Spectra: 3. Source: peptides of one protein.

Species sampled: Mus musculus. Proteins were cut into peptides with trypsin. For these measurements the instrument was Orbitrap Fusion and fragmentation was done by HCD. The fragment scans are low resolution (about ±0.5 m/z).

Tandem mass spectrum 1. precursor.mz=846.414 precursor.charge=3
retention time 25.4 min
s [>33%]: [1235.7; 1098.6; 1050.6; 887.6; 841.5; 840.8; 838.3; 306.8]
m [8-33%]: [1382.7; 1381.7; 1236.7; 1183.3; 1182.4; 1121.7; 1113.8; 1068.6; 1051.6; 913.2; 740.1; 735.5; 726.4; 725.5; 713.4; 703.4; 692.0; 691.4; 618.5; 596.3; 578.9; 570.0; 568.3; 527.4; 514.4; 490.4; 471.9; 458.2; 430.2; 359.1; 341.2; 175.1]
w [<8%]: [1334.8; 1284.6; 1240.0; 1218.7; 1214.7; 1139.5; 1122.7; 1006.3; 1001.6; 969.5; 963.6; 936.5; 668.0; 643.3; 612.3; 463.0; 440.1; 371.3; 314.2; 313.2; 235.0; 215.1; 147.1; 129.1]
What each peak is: a1 (129.1), y1 (175.1), b5^2 (306.8), b2 (313.2), b6^2 (371.3), b8^2 (471.9), y4 (527.4), b10-H2O^2 (570.0), b10^2 (578.9), b5 (612.3), b11-H2O^2 (618.5), y11^2 (691.4), y5 (713.4), b13-H2O^2 (726.4), b13^2 (735.5), b7-NH3 (838.3), p-H2O^3 (840.8), y6 (841.5), b16^2 (913.2), y16^2 (963.6), y7 (969.5), b17^2 (1006.3), y8-H2O (1050.6), y8-H2O isotope (1051.6), y8 (1068.6), b19^2 (1113.8), b10-NH3 (1139.5), b20^2 or y20-H2O^2 (1182.4), b11-H2O (1235.7), b11-H2O isotope (1236.7), y10 (1284.6), y11 (1381.7), y11 isotope (1382.7)
Candidates:
  RRPSDENSITPSEVQQWTNHR: 0.99

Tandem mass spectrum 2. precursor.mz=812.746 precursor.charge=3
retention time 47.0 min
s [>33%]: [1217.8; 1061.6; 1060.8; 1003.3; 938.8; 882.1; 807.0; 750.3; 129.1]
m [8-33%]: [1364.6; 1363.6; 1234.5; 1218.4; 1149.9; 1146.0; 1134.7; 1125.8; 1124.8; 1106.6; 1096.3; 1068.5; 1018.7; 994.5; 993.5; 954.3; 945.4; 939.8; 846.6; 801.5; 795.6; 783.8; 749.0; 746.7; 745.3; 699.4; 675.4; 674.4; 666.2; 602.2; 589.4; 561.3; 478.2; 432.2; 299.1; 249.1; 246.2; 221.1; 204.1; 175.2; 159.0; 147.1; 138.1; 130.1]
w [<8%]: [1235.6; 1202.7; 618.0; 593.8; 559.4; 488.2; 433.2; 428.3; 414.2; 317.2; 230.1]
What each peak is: y1-H2O (129.1), y1 (147.1), b3^2 (159.0), y2 (246.2), b3-H2O (299.1), b3 (317.2), b4-H2O (414.2), b4 (432.2), y4 (478.2), y8-H2O^2 (488.2), b5 (561.3), b11^2 (602.2), y10^2 (618.0), b12^2 (666.2), b6 (674.4), b7 (745.3), y12^2 (746.7), y19^3 (750.3), y20^3 (783.8), p-H2O^3 (807.0), y14^2 (846.6), y15^2 (882.1), y16^2 (938.8), b9 (945.4), y8 (993.5), y17^2 (1003.3), y18^2 (1060.8), b19^2 (1096.3), y9 (1106.6), y19^2 (1124.8), b20^2 (1146.0), b11 (1202.7), y10 (1234.5), y10 isotope (1235.6), y11 (1363.6), y11 isotope (1364.6)
Candidates:
  STKDELASLKEQLEEKECEVK: 0.99

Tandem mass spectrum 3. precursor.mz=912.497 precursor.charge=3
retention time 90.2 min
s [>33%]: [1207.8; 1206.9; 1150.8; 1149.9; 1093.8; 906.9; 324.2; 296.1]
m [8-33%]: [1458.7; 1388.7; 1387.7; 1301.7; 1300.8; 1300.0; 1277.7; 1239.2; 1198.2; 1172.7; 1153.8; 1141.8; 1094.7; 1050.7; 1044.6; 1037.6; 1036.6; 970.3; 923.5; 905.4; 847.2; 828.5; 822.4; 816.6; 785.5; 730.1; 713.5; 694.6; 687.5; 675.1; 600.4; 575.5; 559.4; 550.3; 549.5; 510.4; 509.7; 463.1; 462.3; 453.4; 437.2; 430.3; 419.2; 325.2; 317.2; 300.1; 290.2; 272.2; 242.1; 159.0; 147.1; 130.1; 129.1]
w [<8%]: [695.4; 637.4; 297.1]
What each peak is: y1-H2O (129.1), y1-NH3 (130.1), y1 (147.1), imm(W) (159.0), y2-H2O (242.1), a2 (296.1), y3 (317.2), b2 (324.2), b3-H2O (419.2), y4 (430.3), b3 (437.2), b8^2 (462.3), b4 (550.3), y5 (559.4), b10^2 (575.5), b5 (637.4), b12^2 (675.1), y6 (687.5), y12^2 (694.6), y13^2 (730.1), y7 (816.6), b7 (822.4), b8-H2O (905.4), b8 (923.5), b9 (1036.6), b9 isotope (1037.6), y9 (1044.6), y20^2 (1093.8), y21^2 (1149.9), b20^2 (1153.8), y10 (1172.7), y22^2 (1206.9), b11 (1277.7), y23^2 (1300.0), y11 (1300.8), y11 isotope (1301.7), y12 (1387.7), y12 isotope (1388.7), y13 (1458.7)
Candidates:
  HWIISGQTLLQASQQDLEKELGIK: 0.99

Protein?
Liprin-beta-1 (Ppfibp1, Q8C8U0).

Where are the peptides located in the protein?
STKDELASLKEQLEEKECEVK (230-250), HWIISGQTLLQASQQDLEKELGIK (629-652), RRPSDENSITPSEVQQWTNHR (750-770).

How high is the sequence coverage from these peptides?
A total of 66 of 969 residues (7%).